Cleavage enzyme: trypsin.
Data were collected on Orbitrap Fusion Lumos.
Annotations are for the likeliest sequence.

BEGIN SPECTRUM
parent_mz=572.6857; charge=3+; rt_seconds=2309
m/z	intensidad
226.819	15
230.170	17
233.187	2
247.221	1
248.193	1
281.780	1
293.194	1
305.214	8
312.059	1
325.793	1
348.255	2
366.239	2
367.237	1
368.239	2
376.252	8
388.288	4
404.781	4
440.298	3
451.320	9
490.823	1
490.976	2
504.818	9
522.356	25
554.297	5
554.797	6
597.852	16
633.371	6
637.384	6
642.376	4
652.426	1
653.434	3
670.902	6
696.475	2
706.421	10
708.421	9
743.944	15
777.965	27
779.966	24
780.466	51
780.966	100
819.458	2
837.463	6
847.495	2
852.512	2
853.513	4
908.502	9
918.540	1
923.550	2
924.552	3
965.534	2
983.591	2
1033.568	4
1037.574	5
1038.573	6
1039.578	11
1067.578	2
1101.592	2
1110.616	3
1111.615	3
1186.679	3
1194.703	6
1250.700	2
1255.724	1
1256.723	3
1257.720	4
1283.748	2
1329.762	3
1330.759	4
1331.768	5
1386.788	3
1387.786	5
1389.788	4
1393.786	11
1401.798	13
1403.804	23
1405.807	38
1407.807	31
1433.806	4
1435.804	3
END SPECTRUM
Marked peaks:
ion	m/z
y1 +K(tmtpro)	451.320
y2 +A	522.356
y3 +D	637.384
y4 +A	708.421
y5 +E	837.463
y6 +A	908.502
y7 2+ +K(tmtpro)	670.902
b1 +(tmtpro)-A	376.252
b2 2+ +K(tmtpro)	404.781
b3 2+ +A	440.298
b4 2+ +E	504.818
b6 +AD	1194.703
b6 2+	597.852
b7 2+ +A	633.371
y5-H2O	819.458
a1	348.255
tag ion	305.214
Sequences that fit:
* (tmtpro)-AK(tmtpro)AEADAK(tmtpro) (almost certain, 99%)
Formula: C57[13C]21H133N13[15N]6O22; Theoretical neutral mass: 1715.0399 Da; Cleavages seen: 7 of 7; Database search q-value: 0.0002; Order not shown by the fragments: none